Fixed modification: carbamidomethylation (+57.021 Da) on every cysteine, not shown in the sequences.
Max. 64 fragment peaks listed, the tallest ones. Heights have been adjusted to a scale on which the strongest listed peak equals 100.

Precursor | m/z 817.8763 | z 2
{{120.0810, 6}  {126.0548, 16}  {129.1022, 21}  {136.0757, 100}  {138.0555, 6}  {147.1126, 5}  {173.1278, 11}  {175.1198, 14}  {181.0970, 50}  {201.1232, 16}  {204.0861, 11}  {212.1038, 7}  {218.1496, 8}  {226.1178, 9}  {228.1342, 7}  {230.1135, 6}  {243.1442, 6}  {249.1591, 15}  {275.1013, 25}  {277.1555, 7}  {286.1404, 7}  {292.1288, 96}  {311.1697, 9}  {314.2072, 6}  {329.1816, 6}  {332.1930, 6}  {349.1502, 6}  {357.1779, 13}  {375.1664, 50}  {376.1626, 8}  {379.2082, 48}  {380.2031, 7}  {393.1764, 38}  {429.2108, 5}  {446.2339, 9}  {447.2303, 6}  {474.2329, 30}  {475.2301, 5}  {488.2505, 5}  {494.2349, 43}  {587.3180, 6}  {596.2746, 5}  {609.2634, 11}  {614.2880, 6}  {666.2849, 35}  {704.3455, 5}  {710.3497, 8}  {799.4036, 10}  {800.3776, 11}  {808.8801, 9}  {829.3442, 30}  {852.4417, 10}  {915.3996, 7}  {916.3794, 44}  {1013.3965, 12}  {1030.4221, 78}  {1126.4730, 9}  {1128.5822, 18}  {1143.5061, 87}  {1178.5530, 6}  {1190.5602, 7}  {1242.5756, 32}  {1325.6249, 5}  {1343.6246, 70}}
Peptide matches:
  YQTVLNSYGN[+0.9840]DFGR [99%]
Modifications: deamidation on N10
Elemental formula: C72H103N19O25
Calculated mass: 1633.7373 Da
Matched intensity: 73%
Cleavages seen: 11 of 13
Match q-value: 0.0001
Species: Psylliodes chrysocephalus
Residues whose order the peaks leave open: Y1-Q2, F12-G13
Ion assignments: 175.1198 is y1, 379.2082 is y3, 494.2349 is y4, 609.2634 is y5, 666.2849 is y6, 829.3442 is y7, 916.3794 is y8, 1030.4221 is y9, 1143.5061 is y10, 1242.5756 is y11, 1343.6246 is y12, 292.1288 is b2, 393.1764 is b3, 1013.3965 is y9-17, 1126.4730 is y10-17, 275.1013 is b2-17, 375.1664 is b3-18, 474.2329 is b4-18, 587.3180 is b5-18, 173.1278 is int. TV-28, 201.1232 is int. TV, 212.1038 is int. QT-18, 228.1342 is int. LN, 230.1135 is int. QT, 311.1697 is int. QTV-18, 314.2072 is int. TVL, 329.1816 is int. QTV, 120.0810 is immonium F, 136.0757 is immonium Y

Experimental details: Sample species: Psylliodes chrysocephalus. The sample: material: whole body, adult females (pool of 4). Protease for the digest: trypsin. Acquired on Q Exactive with HCD.